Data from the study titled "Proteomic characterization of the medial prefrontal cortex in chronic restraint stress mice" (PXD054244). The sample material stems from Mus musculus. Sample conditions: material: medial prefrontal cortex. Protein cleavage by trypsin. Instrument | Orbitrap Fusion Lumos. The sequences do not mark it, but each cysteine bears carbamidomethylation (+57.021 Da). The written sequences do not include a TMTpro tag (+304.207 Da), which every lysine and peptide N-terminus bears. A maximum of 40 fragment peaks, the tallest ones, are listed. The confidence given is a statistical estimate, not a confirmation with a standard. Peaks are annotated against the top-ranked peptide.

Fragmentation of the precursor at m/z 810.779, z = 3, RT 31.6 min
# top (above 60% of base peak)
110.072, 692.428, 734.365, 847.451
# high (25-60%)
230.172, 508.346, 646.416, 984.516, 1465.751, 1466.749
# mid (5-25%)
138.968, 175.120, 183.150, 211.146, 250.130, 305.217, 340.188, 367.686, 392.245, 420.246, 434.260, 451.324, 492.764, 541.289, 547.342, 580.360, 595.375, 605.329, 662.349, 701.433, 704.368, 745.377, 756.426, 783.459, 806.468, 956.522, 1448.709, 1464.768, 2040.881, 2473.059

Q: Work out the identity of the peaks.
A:
y1 +K: 451.324
y2 +G: 508.346
y3 +S: 595.375
y4 +P: 692.428
y5 +N: 806.468
b1 +D: 420.246
b3 +GQ: 605.329
b4 +E: 734.365
b5 +L: 847.451
b6 +H: 984.516
b6(2+): 492.764
b7(2+) +P: 541.289
b9(2+) +LE: 662.349
b10-NH3(2+): 704.368
a1: 392.245
a6: 956.522
PL-CO internal: 183.150
PL internal: 211.146
PLE internal: 340.188
imm(H): 110.072
tag ion: 305.217

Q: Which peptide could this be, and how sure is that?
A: DGQELHPLETTVNPSGK
Chance of being right: 99%